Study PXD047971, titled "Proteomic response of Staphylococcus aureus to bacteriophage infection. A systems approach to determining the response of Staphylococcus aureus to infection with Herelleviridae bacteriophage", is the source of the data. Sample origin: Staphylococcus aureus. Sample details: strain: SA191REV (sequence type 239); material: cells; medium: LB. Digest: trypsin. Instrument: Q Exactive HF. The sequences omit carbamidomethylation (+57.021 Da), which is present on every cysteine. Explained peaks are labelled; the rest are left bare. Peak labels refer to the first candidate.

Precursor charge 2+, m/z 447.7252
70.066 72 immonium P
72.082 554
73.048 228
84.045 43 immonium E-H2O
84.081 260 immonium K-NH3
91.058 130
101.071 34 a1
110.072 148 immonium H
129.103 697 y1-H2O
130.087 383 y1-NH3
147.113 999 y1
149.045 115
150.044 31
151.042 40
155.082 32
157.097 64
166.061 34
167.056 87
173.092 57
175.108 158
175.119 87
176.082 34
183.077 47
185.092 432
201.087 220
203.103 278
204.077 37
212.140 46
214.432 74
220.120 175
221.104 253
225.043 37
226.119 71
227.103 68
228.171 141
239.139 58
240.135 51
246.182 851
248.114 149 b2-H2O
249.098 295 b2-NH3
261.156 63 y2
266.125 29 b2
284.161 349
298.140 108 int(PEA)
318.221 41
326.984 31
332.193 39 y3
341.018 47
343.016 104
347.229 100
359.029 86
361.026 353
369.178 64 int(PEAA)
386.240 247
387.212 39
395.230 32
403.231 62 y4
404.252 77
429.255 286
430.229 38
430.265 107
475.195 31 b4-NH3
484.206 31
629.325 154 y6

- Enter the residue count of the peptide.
  It contains 8 residues.

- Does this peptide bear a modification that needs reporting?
  No, none.

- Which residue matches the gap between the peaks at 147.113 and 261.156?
  With a residue mass of 114.043, asparagine (N) matches the gap of 114.043.

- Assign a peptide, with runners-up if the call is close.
  1. QHPEAANK, high

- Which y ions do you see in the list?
  y1, y2, y3, y4 and y6.